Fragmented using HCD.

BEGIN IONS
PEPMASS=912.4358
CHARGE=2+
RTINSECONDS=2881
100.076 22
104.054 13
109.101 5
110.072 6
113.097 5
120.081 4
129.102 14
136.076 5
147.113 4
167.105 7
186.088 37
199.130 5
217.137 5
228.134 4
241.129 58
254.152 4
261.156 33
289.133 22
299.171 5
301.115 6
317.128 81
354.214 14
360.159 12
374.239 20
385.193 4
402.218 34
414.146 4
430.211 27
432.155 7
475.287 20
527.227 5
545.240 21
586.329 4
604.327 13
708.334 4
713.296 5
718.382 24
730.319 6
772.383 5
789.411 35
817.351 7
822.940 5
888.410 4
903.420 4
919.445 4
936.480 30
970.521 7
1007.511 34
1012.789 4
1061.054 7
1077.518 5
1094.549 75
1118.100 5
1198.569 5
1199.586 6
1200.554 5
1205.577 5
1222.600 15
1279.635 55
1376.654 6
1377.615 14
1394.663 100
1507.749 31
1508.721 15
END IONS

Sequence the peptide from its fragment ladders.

With m/z 912.4358 and charge 2+, the precursor has a neutral mass of 1822.857 Da.

We read the y series from the C-terminus, starting from water plus a proton (19.018):
y1 147.113: +128.095 = K
y2 261.156: +114.043 = N
y3 374.239: +113.083 = L/I
y4 475.287: +101.048 = T
y5 604.327: +129.040 = E
y6 718.382: +114.055 = N
y7 789.411: +71.029 = A
y8 936.480: +147.069 = F
y9 1007.511: +71.031 = A
y10 1094.549: +87.038 = S
y11 1222.600: +128.051 = Q
y12 1279.635: +57.035 = G
y13 1394.663: +115.028 = D
y14 1507.749: +113.086 = L/I
The whole peptide (MH+) lies 316.12 above the last y ion, matching possibly C(+57.02) + R

Series: b; read from: N-terminus; start: a proton (1.007):
b 186.088: +185.081 = possibly A + N, or G + Q
b 317.128: +131.040 = M
b 430.211: +113.083 = L/I
b 545.240: +115.029 = D
b 730.319: +185.079 = possibly A + N, or G + Q
b 817.351: +87.032 = S

Partial sequence: [185.081 Da]MLDGQSAFANETLNK. Leu and Ile weigh the same, so both are written L.

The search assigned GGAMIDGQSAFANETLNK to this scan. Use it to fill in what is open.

- GGA: calculated 185.080, observed 185.081
The peptide's calculated mass is 1822.852 Da.

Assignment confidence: 0.99
Ions assigned:
104.054 immonium M
120.081 immonium F
129.102 y1-H2O
147.113 y1
186.088 b3
228.134 int. LN
261.156 y2
289.133 a4
301.115 int. DGQ
317.128 b4
360.159 int. MID
374.239 y3
402.218 a5
430.211 b5
475.287 y4
527.227 b6-H2O
545.240 b6
604.327 y5
713.296 b8-NH3
718.382 y6
730.319 b8
772.383 y7-NH3
789.411 y7
817.351 b9
903.420 precursor-H2O 2+
919.445 y8-NH3
936.480 y8
1007.511 y9
1077.518 y10-NH3
1094.549 y10
1205.577 y11-NH3
1222.600 y11
1279.635 y12
1376.654 y13-H2O
1377.615 y13-NH3
1394.663 y13
1507.749 y14